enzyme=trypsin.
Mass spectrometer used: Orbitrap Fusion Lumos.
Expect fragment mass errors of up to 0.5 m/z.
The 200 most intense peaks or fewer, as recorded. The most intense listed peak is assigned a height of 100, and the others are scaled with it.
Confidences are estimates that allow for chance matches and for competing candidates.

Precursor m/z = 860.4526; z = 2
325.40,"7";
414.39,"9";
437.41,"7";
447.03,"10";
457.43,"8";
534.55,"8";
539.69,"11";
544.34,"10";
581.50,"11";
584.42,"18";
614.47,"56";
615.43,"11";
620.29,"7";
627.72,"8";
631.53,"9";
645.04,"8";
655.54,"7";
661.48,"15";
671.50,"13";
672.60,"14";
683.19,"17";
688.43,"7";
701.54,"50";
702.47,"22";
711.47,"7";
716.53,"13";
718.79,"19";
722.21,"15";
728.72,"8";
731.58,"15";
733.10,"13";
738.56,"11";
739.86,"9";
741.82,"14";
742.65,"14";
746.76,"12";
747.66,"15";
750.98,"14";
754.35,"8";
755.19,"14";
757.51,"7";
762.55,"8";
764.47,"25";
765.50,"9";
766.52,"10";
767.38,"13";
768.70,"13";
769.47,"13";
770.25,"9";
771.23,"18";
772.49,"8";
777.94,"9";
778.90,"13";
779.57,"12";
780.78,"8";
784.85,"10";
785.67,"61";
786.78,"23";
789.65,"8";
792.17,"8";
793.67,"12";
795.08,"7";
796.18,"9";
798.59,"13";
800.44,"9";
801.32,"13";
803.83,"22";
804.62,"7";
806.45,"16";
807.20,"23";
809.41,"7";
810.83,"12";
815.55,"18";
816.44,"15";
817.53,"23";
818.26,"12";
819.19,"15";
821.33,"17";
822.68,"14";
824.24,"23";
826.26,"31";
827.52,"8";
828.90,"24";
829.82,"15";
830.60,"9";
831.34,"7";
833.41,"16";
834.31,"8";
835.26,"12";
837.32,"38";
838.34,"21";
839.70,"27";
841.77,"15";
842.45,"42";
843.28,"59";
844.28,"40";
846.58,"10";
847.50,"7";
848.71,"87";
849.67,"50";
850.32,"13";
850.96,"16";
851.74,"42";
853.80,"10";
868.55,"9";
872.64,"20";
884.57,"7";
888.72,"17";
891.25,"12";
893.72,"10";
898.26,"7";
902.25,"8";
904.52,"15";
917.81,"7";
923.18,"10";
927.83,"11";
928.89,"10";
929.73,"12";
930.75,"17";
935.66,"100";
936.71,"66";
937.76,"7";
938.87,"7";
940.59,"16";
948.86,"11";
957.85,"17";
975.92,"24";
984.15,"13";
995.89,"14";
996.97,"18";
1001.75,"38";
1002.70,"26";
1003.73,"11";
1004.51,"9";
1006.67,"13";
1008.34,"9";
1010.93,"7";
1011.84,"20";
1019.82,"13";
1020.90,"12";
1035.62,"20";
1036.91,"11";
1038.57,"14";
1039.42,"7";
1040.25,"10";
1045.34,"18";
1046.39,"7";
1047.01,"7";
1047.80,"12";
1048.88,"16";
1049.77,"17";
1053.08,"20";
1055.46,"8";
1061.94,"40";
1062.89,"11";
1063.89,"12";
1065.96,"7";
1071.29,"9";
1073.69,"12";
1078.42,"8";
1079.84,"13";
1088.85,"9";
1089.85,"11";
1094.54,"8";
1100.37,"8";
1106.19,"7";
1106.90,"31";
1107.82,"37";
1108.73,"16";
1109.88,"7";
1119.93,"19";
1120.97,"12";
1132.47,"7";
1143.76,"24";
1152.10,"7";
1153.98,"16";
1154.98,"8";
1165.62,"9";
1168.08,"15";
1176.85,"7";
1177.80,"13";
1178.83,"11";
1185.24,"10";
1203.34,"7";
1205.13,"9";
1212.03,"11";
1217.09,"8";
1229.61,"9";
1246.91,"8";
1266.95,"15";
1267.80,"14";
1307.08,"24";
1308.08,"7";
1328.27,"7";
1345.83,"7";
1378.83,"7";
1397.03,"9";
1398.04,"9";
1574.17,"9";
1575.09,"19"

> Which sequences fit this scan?
* NPIEFALSFSPAADIK (0.99)

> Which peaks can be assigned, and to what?
325.40  b3
437.41  b4-NH3
584.42  b5-NH3
614.47  y6
615.43  y6 iso1
655.54  b6-NH3
672.60  b6
701.54  y7
702.47  y7 iso1
757.51  a7
785.67  b7
786.78  b7 iso1
848.71  y8
849.67  y8 iso1
851.74  precursor-H2O++
872.64  b8
935.66  y9
936.71  y9 iso1
1001.75  b9-H2O
1019.82  b9
1048.88  y10
1106.90  b10
1119.93  y11
1120.97  y11 iso1
1246.91  a12
1266.95  y12
1267.80  y12 iso1
1345.83  b13
1378.83  y13-NH3

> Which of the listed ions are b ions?
b3, b6, b7, b8, b9, b10 and b13.

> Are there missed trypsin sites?
No, none.

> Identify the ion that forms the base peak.
The ion y9 accounts for m/z 935.66: the last 9 residues (SFSPAADIK), charge 1+.